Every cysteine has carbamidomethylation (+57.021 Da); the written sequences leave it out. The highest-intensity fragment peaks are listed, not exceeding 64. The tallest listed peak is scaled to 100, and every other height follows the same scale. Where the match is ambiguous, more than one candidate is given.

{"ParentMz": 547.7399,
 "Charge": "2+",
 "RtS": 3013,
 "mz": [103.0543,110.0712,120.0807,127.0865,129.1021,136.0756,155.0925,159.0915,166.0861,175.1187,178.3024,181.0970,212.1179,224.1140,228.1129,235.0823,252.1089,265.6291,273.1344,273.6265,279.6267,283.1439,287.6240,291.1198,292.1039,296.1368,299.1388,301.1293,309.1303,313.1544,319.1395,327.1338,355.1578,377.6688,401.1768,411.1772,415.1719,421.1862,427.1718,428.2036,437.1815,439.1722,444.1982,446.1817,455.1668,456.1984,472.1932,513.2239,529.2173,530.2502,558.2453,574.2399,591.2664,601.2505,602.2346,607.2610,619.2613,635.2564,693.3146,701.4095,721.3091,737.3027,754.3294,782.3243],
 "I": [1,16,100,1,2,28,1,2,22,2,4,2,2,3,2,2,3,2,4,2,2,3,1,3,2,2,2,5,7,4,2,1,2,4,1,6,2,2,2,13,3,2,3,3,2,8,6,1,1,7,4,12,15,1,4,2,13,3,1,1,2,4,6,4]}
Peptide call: FGNHYYFF
Match probability: 95%
Mods: none; Formula: C57H63N11O12; Calculated monoisotopic mass: 1093.4658 Da; Error: -0.5 ppm; Backbone bonds with an ion: 5 of 7; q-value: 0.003; Neutral mass: 1093.465 Da; Termini: one end was not made by the enzyme
Fragment annotation:
| m/z | ion |
|---|---|
| 166.0861 | y1 |
| 313.1544 | y2 |
| 319.1395 | b3 |
| 456.1984 | b4 |
| 619.2613 | b5 |
| 782.3243 | b6 |
| 437.1815 | y6-NH3++ |
| 301.1293 | b3-H2O |
| 439.1722 | b4-NH3 |
| 601.2505 | b5-H2O |
| 602.2346 | b5-NH3 |
| 428.2036 | a4 |
| 591.2664 | a5 |
| 754.3294 | a6 |
| 224.1140 | internal-NH-CO |
| 252.1089 | internal-NH |
| 299.1388 | internal-YY-CO |
| 309.1303 | internal-GNH |
| 327.1338 | internal-YY |
| 415.1719 | internal-NHY |
| 472.1932 | internal-GNHY |
| 110.0712 | imm. H |
| 120.0807 | imm. F |
| 136.0756 | imm. Y |

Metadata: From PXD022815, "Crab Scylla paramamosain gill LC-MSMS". Sample: Scylla paramamosain. The sample was digested using trypsin. The measurements used Orbitrap Fusion Lumos as the mass spectrometer and HCD for fragmentation.